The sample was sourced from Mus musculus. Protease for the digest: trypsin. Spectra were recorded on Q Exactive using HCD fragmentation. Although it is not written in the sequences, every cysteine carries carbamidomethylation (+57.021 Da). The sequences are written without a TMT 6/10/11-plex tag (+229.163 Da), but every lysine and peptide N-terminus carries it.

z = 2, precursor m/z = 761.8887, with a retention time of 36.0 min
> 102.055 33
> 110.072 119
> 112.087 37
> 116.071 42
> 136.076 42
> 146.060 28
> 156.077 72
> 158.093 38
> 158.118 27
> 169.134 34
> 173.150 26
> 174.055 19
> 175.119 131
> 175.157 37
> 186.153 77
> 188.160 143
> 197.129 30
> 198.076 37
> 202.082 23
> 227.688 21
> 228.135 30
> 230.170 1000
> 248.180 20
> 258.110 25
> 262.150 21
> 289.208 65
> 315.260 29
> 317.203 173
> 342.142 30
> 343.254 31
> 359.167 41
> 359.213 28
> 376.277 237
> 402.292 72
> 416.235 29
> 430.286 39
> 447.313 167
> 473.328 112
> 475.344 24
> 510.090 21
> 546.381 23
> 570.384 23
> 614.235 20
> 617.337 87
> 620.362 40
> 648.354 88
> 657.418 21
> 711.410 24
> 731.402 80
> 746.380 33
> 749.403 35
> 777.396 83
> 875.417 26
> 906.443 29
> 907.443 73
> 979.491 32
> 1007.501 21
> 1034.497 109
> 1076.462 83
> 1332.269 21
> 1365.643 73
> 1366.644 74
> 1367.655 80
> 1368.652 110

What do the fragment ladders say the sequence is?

Converting the precursor at m/z 761.8887 (2+) to neutral mass gives 1521.763 Da.

y series, read from the C-terminus, starting from water plus a proton (19.018):
y1 175.119: +156.101 = R
y2 262.150: +87.031 = S
y? 617.337: +355.187 = residues not identified by this step
y? 746.380: +129.043 = E
y? 875.417: +129.037 = E
How far from the last y ion to MH+? 647.35 = residues not identified by this step

Stepping through the b ions from the N-terminus, beginning from a proton (1.007):
b1 317.203: +316.196 = S with the terminal +229.16
b2 430.286: +113.083 = L/I
b? 648.354: +218.068 = perhaps A + M(+15.99), or M + S (order unknown)
b? 777.396: +129.042 = E
b? 906.443: +129.047 = E
b? 1034.497: +128.054 = Q

Joining the ladders at b 1034.497 and y 262.150: 227.13 = perhaps A + R, or L/I + N, or Q + V (order unknown)

Partial sequence: SL<gap 218.068>EEQ<gap 227.13>SR. Any L could be I.

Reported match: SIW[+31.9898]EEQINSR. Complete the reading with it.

Gap 218.068 -> W[+31.9898] (218.069)
Gap 227.13 -> IN (227.127)
Total: 1521.763 Da calculated, 1521.763 Da from the precursor.

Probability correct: 0.90
Identified fragments: cleaved tag = 230.17, b1 = 317.20, y1 = 175.12, b6 = 1034.50, b3 = 648.35, y5 = 617.34, b4 = 777.40, y8-NH3 = 1076.46, a2 = 402.29, a1 = 289.21, y3-NH3 = 359.17, a3 = 620.36, b2 = 430.29, y1-NH3 = 158.09, immonium R-NH3 = 112.09, a4 = 749.40, immonium E = 102.06, y6 = 746.38, b5 = 906.44, y7 = 875.42, y2 = 262.15